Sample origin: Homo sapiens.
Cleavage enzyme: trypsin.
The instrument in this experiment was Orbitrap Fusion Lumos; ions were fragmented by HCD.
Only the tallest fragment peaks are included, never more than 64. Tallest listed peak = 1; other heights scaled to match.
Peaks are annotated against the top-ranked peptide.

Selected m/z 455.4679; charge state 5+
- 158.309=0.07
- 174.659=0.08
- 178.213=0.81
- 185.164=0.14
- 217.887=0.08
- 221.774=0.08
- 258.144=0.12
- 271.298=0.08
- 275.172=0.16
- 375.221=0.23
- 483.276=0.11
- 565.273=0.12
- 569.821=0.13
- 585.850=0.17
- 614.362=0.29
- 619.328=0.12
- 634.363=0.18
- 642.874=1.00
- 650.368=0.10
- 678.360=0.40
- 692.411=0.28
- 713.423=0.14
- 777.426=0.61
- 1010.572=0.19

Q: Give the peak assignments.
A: y2 +QK = 275.172 | y5 +PK[GG]V = 713.423 | y9++ = 585.850 | y10++ +G = 614.362 | y11++ +G = 642.874 | y12++ +V = 692.411 | b5 = 565.273 | b6 +L = 678.360 | b7 +V = 777.426 | b14+++ = 483.276 | y2-NH3 = 258.144 | y11-NH3++ = 634.363

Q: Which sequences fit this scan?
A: AQIHDLVLVGGSTRIPK[GG]VQK
Estimated probability: 99%

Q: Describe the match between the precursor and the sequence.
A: A theoretical m/z of 455.4676 puts the error at +0.7 ppm.

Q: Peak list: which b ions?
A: b5, b6, b7 and b14.

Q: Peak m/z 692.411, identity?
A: That's y12++ at m/z 692.411, in other words the last 12 residues (VGGSTRIPKVQK), charge 2+.

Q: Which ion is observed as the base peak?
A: m/z 642.874: y11++, the last 11 residues (GGSTRIPKVQK), charge 2+.